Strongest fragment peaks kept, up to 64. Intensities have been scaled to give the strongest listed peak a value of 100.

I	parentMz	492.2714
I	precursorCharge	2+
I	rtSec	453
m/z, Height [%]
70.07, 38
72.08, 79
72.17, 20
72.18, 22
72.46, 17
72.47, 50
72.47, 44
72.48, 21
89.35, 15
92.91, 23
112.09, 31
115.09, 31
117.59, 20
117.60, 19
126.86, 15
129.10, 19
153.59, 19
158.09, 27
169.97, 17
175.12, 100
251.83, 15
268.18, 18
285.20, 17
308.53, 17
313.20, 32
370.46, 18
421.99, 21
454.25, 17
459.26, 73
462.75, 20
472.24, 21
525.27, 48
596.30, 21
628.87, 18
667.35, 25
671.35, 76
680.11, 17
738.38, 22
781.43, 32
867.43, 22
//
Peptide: VGRPDAAAAR (prob. 0.99)
Chemical formula: C40H70N16O13; Theoretical neutral mass: 982.5308 Da; Bonds covered: 6 of 9; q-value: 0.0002; Protein match: Proteasome-associated ATPase (arc, A0A0K2GG68); Protein positions: 420-429; Taxon: Nitrospira moscoviensis
Annotation:
- Imm-P, 70.07
- Imm-V, 72.08
- Imm-R-NH3, 112.09
- a2+, 129.10
- y1-NH3+, 158.09
- y1+, 175.12
- a3+, 285.20
- b3+, 313.20
- y5+, 459.26
- b5+, 525.27
- b6+, 596.30
- b7+, 667.35
- y7+, 671.35
- b8+, 738.38
- y9-NH3+, 867.43

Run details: Species of origin: Nitrospira moscoviensis. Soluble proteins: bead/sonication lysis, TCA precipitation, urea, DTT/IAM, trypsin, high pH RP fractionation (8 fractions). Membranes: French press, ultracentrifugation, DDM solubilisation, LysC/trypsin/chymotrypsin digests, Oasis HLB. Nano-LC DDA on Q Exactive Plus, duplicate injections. Experimental condition: run type: fraction series; strain: M-1; genome: NZ_CP011801.1; material: cells; medium: NOB mineral salts medium with nitrite; setting: membrane bioreactor, steady state; extract: soluble protein fraction, high pH reversed-phase fractionated; fraction: high pH fraction 2. The digest was prepared with trypsin.